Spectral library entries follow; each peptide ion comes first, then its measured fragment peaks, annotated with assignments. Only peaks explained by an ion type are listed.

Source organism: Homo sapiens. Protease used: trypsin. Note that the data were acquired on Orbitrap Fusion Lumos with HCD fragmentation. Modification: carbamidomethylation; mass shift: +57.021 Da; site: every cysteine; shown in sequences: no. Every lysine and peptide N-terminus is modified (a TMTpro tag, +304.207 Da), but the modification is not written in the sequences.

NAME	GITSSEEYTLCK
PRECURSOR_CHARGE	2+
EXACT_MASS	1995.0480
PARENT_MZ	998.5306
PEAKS
611.351  100% (y2)
451.321  97% (y1)
1272.627  86% (b9)
1008.517  74% (b7)
825.480  68% (y4)
475.321  63% (b2)
1367.703  56% (b10-H2O)
576.369  50% (b3)
1521.742  46% (y10)
1171.580  43% (b8)
750.425  41% (b5)
362.237  41% (b1)
1333.666  41% (y8)
1117.590  40% (y6)
879.478  39% (b6)
724.437  39% (y3)
305.214  39% (whole tag)
988.544  38% (y5)
1545.743  37% (b11)
447.328  30% (a2)
1143.590  28% (a8)
END
Confidence: 99%

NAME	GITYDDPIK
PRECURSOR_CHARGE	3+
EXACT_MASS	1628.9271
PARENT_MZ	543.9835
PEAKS
451.320  100% (y1)
969.483  51% (b6)
576.368  46% (b3)
564.404  42% (y2)
136.076  36% (imm(Y))
661.457  35% (y3)
475.320  32% (b2)
183.149  26% (internal PI-CO)
331.232  26% (y3++)
558.357  17% (b3-H2O)
854.457  16% (b5)
362.236  13% (b1)
447.325  9% (a2)
237.123  8% (internal TY-CO)
279.097  8% (internal YD)
951.473  7% (b6-H2O)
394.124  7% (internal YDD)
739.431  6% (b4)
305.214  5% (whole tag)
211.144  5% (internal PI)
185.092  4% (internal DP-CO)
776.483  4% (y4)
380.145  3% (internal TYD)
548.373  3% (a3)
711.436  3% (a4)
265.118  3% (internal TY)
213.087  2% (internal DP)
891.510  2% (y5)
721.420  2% (b4-H2O)
495.172  2% (internal TYDD)
251.103  1% (internal YD-CO)
328.114  1% (internal DDP)
231.061  1% (internal DD)
388.745  1% (y4++)
END
Confidence: 99%

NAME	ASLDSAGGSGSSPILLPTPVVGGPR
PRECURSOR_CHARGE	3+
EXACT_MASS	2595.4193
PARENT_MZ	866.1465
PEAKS
879.505  100% (y9)
1316.812  29% (y13 13C)
1315.809  27% (y13)
992.588  21% (y10)
849.464  17% (b6)
1105.673  17% (y11)
183.149  16% (internal PI-CO)
324.228  15% (internal PIL)
691.395  13% (b4)
211.144  12% (internal PI)
1281.625  12% (b12)
1263.614  11% (b12-H2O)
681.405  11% (y7)
906.485  11% (b7)
963.507  10% (b8)
778.427  10% (b5)
1194.592  7% (b11)
1107.560  7% (b10)
1050.540  6% (b9)
376.252  6% (b1)
576.368  6% (b3)
341.206  4% (y7++)
831.454  4% (b6-H2O)
760.417  4% (b5-H2O)
463.284  4% (b2)
1176.582  4% (b11-H2O)
386.215  3% (y4)
1253.628  3% (a12)
298.176  3% (internal SPI)
782.452  3% (y8)
1219.759  3% (y12 13C)
485.284  3% (y5)
1402.840  3% (y14)
1218.757  2% (y12)
862.486  2% (y9-NH3)
END
Confidence: 99%